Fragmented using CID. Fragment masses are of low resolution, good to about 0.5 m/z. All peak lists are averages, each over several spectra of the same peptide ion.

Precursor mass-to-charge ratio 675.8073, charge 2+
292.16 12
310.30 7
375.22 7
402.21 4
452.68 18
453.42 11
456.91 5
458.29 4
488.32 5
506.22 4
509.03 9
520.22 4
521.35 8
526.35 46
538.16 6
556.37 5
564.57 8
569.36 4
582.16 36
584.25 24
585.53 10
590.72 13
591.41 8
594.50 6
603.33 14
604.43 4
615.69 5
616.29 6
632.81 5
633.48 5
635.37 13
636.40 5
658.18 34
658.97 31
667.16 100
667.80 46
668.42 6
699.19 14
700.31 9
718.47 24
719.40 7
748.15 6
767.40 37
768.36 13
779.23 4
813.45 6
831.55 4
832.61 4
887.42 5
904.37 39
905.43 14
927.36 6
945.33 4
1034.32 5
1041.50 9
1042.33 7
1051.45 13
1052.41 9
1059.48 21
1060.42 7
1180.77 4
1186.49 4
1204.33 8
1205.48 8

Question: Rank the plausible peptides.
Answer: GIEFHDNNNYK
ID confidence: 99%

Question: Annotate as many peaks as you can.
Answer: 310.30 [y(2)] | 538.16 [y(4)] | 767.40 [y(6)] | 904.37 [y(7)] | 452.68 [y(7)^2] | 1051.45 [y(8)] | 526.35 [y(8)^2] | 590.72 [y(9)^2] | 584.25 [b(5)] | 699.19 [b(6)] | 813.45 [b(7)] | 927.36 [b(8)] | 1041.50 [b(9)] | 292.16 [y(2)-18] | 520.22 [y(4)-18] | 887.42 [y(7)-17] | 1034.32 [y(8)-17] | 1186.49 [b(10)-18] | 556.37 [a(5)] | 667.16 [p-18^2] | 768.36 [y(6) M+1] | 905.43 [y(7) M+1] | 1042.33 [b(9) M+1] | 1052.41 [y(8) M+1]

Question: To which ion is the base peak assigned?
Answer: The signal at m/z 667.16 corresponds to p-18^2, namely the whole peptide after loss of water.

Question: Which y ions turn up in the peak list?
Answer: y2, y4, y6, y7, y8 and y9.

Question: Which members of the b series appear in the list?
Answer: b5, b6, b7, b8 and b9.

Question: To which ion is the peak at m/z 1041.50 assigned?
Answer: That peak, m/z 1041.50, is b(9): the first 9 residues (GIEFHDNNN), charge 1+.